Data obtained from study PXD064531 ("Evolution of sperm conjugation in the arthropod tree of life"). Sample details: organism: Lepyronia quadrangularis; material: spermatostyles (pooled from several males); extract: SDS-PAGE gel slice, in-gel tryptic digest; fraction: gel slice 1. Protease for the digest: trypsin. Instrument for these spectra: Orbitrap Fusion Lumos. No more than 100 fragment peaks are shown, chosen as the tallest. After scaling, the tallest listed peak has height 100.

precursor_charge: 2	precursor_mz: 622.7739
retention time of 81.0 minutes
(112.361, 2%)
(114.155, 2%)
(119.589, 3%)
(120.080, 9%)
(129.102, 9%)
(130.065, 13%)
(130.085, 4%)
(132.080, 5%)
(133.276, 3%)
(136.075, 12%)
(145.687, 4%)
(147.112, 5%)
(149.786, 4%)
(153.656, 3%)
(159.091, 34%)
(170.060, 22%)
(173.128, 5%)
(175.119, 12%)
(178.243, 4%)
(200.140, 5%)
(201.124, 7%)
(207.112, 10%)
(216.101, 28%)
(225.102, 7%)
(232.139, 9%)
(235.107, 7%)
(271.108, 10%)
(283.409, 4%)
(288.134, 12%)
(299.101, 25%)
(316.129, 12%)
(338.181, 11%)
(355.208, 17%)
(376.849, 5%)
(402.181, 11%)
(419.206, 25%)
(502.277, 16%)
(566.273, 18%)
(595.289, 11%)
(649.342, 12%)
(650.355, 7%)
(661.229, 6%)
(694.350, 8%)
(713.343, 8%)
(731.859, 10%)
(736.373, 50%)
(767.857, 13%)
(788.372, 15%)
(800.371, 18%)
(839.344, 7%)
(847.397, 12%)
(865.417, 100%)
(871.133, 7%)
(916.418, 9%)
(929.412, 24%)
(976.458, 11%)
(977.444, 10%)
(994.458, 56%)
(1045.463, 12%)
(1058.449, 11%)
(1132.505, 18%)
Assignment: WEESFFPM[Oxidation]R (very high, 99%)
PTMs: oxidation on M8 | Calculated monoisotopic mass: 1243.5332 Da | Explained intensity: 53% | Bonds covered: 7 of 8 | Protein match: Dynein heavy chain linker domain-containing protein (g.36593, A0A1B6EJZ7) | Location: 702-710 | Neutral mass: 1243.533 Da | Stretches of unproven order: P7-M8
Peak annotations: 175.119 -> y1, 419.206 -> y3, 566.273 -> y4, 713.343 -> y5, 800.371 -> y6, 929.412 -> y7, 1058.449 -> y8, 316.129 -> b2, 355.208 -> y3-CH4SO, 402.181 -> y3-NH3, 502.277 -> y4-CH4SO, 649.342 -> y5-CH4SO, 736.373 -> y6-CH4SO, 865.417 -> y7-CH4SO, 994.458 -> y8-CH4SO, 288.134 -> a2, 120.080 -> imm(F), 159.091 -> imm(W)